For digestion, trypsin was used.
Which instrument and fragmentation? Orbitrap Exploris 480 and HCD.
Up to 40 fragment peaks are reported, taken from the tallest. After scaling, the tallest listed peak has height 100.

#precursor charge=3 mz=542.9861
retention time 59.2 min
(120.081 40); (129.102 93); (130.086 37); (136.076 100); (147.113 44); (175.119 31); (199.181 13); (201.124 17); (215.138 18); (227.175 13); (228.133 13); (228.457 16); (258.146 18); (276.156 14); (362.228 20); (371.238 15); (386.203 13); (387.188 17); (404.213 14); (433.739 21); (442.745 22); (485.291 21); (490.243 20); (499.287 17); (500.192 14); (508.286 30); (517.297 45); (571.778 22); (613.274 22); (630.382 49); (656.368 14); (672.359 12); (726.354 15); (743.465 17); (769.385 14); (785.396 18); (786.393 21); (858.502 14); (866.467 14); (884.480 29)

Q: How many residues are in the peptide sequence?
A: 13 residues long.

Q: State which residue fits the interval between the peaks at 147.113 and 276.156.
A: The distance between the peaks is 129.043, which fits the residue mass of glutamate (E), 129.043.

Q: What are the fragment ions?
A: y_1-H2O (129.102), y_1-NH3 (130.086), y_1 (147.113), internal IL-CO (199.181), a_2 (215.138), internal IL (227.175), y_2-H2O (258.146), y_2 (276.156), a_3 (371.238), y_3-H2O (386.203), y_3-NH3 (387.188), y_3 (404.213), b_7-H2O^2 (433.739), b_7^2 (442.745), b_8^2 (499.287), y_4 (517.297), y_5 (630.382), b_5 (656.368), y_6 (743.465), b_7-H2O (866.467), b_7 (884.480)

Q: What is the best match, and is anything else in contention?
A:
1. ELRKELDILLQEK 99%
Further peaks fit a co-eluting peptide: M[Oxidation]THNLLLNYGLYR [z=3] - y_1 (175.119), b_4 (500.192), y_4 (508.286), b_5 (613.274), b_6 (726.354), y_6 (785.396)